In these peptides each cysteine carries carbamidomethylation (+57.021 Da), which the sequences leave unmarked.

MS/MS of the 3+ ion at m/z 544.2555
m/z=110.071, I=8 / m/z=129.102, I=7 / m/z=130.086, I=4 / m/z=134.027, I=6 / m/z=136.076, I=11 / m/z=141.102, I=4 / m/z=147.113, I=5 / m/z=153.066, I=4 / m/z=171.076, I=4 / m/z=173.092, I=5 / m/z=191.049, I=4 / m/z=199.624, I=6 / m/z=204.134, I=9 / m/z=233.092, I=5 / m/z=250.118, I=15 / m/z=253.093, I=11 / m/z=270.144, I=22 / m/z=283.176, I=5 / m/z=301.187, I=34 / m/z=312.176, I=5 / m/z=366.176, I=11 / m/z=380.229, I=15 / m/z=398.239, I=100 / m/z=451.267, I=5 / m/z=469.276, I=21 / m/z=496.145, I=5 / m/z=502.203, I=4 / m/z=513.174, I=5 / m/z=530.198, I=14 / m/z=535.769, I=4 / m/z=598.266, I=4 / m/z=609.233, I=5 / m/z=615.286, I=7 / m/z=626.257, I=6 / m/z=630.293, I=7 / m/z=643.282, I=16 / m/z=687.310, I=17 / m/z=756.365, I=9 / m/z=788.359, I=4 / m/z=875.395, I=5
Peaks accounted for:
y1 +K 147.113
y2 +G 204.134
y3 +P 301.187
y4 +P 398.239
y4 2+ 199.624
y5 +A 469.276
b4 530.198
b5 +I 643.282
b6 +L 756.365
y1-H2O 129.102
y1-NH3 130.086
y3-H2O 283.176
y4-H2O 380.229
b4-NH3 513.174
b5-NH3 626.257
a2 250.118
a4 502.203
a5 615.286
int. DH 253.093
int. DHI 366.176
int. HILS 451.267
immonium H 110.071
immonium Y 136.076
Best hit: NYDHILSTGCAPPGK selected as M+1
Assignment confidence: very likely, 85%
PTMs: only the fixed ones; Chemical formula: C70H108N20O23S; Cleavages seen: 8 of 14; Source protein: Glycine N-methyltransferase (GNMT, Q14749); Taxon: Homo sapiens

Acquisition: The sample material stems from Homo sapiens. The proteins underwent trypsin digestion. Precursor fragmentation: HCD.